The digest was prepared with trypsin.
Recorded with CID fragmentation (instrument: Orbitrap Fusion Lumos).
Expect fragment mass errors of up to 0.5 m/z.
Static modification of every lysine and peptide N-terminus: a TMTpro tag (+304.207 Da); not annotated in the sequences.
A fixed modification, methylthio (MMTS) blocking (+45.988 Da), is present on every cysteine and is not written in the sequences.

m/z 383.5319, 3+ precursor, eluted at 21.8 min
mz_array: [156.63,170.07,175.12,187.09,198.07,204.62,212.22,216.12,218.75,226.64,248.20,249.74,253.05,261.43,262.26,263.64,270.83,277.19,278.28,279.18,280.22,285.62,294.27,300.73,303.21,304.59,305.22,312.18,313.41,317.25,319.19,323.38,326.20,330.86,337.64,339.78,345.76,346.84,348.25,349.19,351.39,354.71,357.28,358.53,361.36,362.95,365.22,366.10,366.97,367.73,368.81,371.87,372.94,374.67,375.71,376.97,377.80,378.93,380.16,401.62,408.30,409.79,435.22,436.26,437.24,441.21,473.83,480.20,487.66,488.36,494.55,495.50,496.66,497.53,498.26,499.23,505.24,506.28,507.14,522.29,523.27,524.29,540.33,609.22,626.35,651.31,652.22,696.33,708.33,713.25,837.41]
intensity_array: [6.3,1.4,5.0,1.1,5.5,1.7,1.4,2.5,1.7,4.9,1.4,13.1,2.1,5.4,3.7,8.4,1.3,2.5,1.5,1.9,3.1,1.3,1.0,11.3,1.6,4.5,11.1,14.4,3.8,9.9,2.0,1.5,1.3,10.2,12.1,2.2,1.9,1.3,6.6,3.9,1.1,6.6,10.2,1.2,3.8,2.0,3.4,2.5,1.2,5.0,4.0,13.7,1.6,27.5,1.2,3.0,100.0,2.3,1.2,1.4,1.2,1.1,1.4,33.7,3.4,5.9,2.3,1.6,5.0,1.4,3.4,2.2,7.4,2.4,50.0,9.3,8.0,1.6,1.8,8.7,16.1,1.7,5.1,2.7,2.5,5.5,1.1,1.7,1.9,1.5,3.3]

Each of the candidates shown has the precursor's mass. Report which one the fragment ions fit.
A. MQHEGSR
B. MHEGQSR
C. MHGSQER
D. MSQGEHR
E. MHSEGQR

Answer: D

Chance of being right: 99%
Marked peaks:
  175.12 y1
  312.18 y2
  156.63 y2^2
  441.21 y3
  498.26 y4
  249.74 y4^2
  626.35 y5
  357.28 y6^2
  436.26 b1
  523.27 b2
  651.31 b3
  354.71 b4^2
  837.41 b5
  505.24 b2-18
  377.80 prec-18^3
  437.24 b1+i
  499.23 y4+i
  506.28 b2-18+i
  524.29 b2+i
  652.22 b3+i